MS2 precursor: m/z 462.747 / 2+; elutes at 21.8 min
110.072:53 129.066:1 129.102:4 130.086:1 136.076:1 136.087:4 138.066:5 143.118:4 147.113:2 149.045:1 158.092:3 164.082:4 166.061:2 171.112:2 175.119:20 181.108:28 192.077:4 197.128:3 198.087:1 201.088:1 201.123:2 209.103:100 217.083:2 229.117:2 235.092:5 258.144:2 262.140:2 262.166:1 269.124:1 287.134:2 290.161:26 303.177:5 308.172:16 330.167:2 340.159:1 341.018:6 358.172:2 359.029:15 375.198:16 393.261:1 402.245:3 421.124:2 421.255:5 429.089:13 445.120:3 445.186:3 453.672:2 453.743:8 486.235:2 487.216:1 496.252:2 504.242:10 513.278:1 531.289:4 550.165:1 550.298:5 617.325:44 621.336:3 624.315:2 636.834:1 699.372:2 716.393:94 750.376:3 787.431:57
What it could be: {"HAVLEAER": "99%"}
Intensity explained: 82%; Order taken from the database: none
Fragment ions: H immonium at 110.072 | AV-CO internal at 143.118 | y1-NH3 at 158.092 | AV internal at 171.112 | y1 at 175.119 | a2 at 181.108 | EA internal at 201.088 | b2 at 209.103 | y2-NH3 at 287.134 | b3-H2O at 290.161 | b3 at 308.172 | y3-NH3 at 358.172 | y3 at 375.198 | a4 at 393.261 | b4 at 421.255 | precursor-H2O^2+ at 453.743 | y4-H2O at 486.235 | y4-NH3 at 487.216 | y4 at 504.242 | b5 at 550.298 | y5 at 617.325 | b6 at 621.336 | y6-NH3 at 699.372 | y6 at 716.393 | b7 at 750.376 | y7 at 787.431

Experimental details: This one is from Homo sapiens. How were the ions fragmented? By HCD.